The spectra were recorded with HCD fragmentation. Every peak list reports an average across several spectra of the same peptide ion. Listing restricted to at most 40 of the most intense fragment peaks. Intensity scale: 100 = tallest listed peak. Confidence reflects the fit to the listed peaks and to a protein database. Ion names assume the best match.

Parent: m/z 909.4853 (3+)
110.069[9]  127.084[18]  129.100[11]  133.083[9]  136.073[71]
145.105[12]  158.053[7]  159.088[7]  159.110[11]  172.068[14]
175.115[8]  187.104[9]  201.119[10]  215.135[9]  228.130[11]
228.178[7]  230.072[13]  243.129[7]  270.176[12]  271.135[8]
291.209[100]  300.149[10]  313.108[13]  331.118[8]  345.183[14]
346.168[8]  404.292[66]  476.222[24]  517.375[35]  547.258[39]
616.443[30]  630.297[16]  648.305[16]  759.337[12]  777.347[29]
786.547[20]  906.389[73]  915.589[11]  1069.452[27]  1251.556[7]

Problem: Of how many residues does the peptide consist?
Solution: Number of residues: 22.

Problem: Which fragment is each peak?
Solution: [(291.209, "y1 +K[+144.1021]"), (404.292, "y2 +L"), (517.375, "y3 +I"), (616.443, "y4 +V"), (786.547, "y6 +GI"), (915.589, "y7 +E"), (345.183, "b2 +[+144.1021]-AE"), (476.222, "b3 +M"), (547.258, "b4 +A"), (648.305, "b5 +T"), (777.347, "b6 +E"), (906.389, "b7 +E"), (1069.452, "b8 +Y"), (630.297, "b5-H2O"), (759.337, "b6-H2O"), (1251.556, "b10-H2O"), (159.110, "internal SV-CO"), (187.104, "internal SV"), (201.119, "internal IS"), (215.135, "internal TL"), (230.072, "internal ND"), (243.129, "internal LE"), (270.176, "internal GIV"), (300.149, "internal LEG"), (313.108, "internal NDT-H2O"), (331.118, "internal NDT"), (136.073, "immonium Y"), (145.105, "whole tag")]

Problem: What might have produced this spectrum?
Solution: [+144.1021]-AEMATEEYISVNDTLEGIVILK[+144.1021]
Probability: 99%

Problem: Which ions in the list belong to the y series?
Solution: y1, y2, y3, y4, y6 and y7.

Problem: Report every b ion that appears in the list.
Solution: b2, b3, b4, b5, b6, b7 and b8.

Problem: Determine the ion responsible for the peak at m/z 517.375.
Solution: The ion at m/z 517.375 is y3, corresponding to the last 3 residues (ILK), charge 1+.